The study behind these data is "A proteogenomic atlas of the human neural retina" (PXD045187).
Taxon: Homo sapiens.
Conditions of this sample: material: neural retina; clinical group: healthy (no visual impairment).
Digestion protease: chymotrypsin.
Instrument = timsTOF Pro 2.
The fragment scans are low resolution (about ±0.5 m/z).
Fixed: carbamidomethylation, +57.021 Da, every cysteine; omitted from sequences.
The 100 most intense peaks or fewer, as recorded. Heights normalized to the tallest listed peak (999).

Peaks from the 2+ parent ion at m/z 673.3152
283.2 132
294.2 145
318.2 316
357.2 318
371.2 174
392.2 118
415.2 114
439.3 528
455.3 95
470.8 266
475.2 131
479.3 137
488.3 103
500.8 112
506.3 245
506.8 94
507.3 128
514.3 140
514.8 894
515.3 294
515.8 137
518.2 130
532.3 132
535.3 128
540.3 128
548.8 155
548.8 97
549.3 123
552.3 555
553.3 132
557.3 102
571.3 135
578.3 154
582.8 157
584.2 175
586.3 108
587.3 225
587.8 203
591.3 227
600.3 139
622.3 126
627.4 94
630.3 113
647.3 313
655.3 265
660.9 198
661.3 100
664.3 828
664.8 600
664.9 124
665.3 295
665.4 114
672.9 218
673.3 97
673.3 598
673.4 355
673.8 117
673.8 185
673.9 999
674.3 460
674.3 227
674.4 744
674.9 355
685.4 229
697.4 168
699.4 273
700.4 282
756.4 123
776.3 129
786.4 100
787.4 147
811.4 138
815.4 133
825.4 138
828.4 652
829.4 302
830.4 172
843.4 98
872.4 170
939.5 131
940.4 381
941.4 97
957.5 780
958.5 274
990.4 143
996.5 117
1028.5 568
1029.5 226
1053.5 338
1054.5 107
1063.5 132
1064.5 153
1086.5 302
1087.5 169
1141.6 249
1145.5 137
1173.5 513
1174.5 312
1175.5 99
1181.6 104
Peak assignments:
y2 +TY	283.2
y3 +R	439.3
y4 +L	552.3
y5 +F	699.4
y6 +E	828.4
y7 +E	957.5
y7(2+)	479.3
y8 +E	1086.5
y9 +S	1173.5
y9(2+)	587.3
b5	518.2
b6 +E	647.3
b9 +FLR	1063.5
y6-NH3	811.4
y7-H2O	939.5
b4-H2O	371.2
b7-H2O	776.3
parent-H2O(2+)	664.3
y4 13C	553.3
y6 13C	829.4
y7 13C	958.5
y8 13C	1087.5
y9 13C	1174.5
Proposed sequence: TASEEEFLRTY - 0.99
Modifications: none
Chemical formula: C59H88N14O22
Calculated mass: 1344.6198 Da
Error: -2.9 ppm
Intensity explained: 30%
Bonds covered: 8 of 10
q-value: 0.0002
Source protein: Beta-catenin-interacting protein 1 (CTNNBIP1, Q9NSA3)
Position in protein: 34-44